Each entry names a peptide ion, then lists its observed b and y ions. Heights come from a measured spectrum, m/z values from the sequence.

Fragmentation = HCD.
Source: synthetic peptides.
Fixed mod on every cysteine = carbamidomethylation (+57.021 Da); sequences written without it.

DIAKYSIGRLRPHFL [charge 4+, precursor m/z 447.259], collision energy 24
132.102 10 y1+
229.118 10 b2+
279.170 6 y2+
300.155 2 b3+
428.250 2 b4+
453.595 3 y11+++
496.293 8 y12+++
498.299 2 y8++
503.288 28 b13+++
519.972 100 y13+++
552.311 31 b14+++
554.841 2 y9++
557.667 3 y14+++
559.322 3 b10++
598.357 5 y10++
679.888 18 y11++
754.428 2 b13++

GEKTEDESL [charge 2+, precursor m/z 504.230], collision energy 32
132.102 100 y1+
187.071 20 b2+
219.134 94 y2+
315.166 8 b3+
395.167 5 b7++
416.214 13 b4+
545.257 23 b5+
660.284 41 b6+
789.326 39 b7+
821.389 21 y7+
876.358 24 b8+

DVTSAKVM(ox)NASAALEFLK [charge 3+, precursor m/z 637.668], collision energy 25
147.113 3 y1+
215.103 30 b2+
260.197 1 y2+
316.150 9 b3+
407.265 2 y3+
439.753 1 y8++
481.734 7 b9++
517.253 10 b10++
536.308 3 y4+
560.769 3 b11++
649.392 4 y5+
719.392 4 y13++
720.429 9 y6+
754.911 10 y14++
791.466 10 y7+
798.427 27 y15++
848.951 100 y16++
878.498 23 y8+
949.535 1 y9+
962.461 2 b9+
1063.578 1 y10+

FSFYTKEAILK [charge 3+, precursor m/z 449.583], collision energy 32
147.113 100 y1+
235.108 93 b2+
260.197 70 y2+
351.231 7 y6++
373.281 15 y3+
382.176 3 b3+
401.755 24 y7++
444.318 30 y4+
483.287 85 y8++
556.821 41 y9++
573.361 43 y5+
600.337 62 y10++
701.456 40 y6+
802.503 78 y7+
903.425 2 b7+
965.567 46 y8+
974.462 4 b8+

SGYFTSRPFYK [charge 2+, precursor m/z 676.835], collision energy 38
145.061 12 b2+
147.113 28 y1+
308.124 41 b3+
310.176 32 y2+
449.743 3 y7++
455.193 2 b4+
457.245 7 y3+
523.277 7 y8++
554.297 38 y4+
556.240 2 b5+
604.809 3 y9++
633.319 2 y10++
710.398 9 y5+
797.430 43 y6+
799.373 11 b7+
896.426 2 b8+
898.478 100 y7+
1043.495 7 b9+
1045.547 83 y8+
1206.558 2 b10+
1208.610 7 y9+
1265.631 3 y10+

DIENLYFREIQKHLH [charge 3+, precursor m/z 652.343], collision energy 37
136.078 7 imm. Y
156.077 100 y1+
229.118 20 b2+
269.161 30 y2+
358.161 6 b3+
406.220 10 y3+
472.204 3 b4+
530.804 2 y8++
534.315 4 y4+
585.288 1 b5+
604.338 6 y9++
662.373 1 y5+
685.870 9 y10++
742.412 4 y11++
799.434 8 y12++
863.955 12 y13++
904.500 2 y7+

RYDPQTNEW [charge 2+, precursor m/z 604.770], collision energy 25
205.097 58 y1+
320.172 6 b2+
330.659 5 b5++
334.140 10 y2+
381.182 3 b6++
435.199 73 b3+
438.204 3 b7++
448.183 7 y3+
502.725 44 b8++
549.230 6 y4+
660.310 65 b5+
761.358 34 b6+
774.342 11 y6+
875.401 40 b7+
1004.443 100 b8+